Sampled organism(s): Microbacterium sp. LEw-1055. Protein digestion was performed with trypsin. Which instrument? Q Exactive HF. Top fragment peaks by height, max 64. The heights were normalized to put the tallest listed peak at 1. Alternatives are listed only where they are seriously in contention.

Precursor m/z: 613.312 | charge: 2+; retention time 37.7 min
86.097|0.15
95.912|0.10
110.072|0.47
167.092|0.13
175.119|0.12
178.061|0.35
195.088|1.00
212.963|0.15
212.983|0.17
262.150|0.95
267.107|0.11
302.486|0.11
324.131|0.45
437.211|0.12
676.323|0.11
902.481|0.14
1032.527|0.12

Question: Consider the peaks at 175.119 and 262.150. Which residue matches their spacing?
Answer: Here the gap is 87.031, a match for serine (S) with its residue mass of 87.032.

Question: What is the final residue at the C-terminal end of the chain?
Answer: That is arginine (R).

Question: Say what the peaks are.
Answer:
- y1, 175.12
- y2, 262.15
- y6, 676.32
- y8, 902.48
- b2, 195.09
- b3, 324.13
- b4, 437.21
- a2, 167.09
- internal HE, 267.11
- Imm-L/I, 86.10
- Imm-H, 110.07

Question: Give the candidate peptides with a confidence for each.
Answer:
#1 GHELLAEVDSR, probability 99%

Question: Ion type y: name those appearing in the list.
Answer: y1, y2, y6 and y8.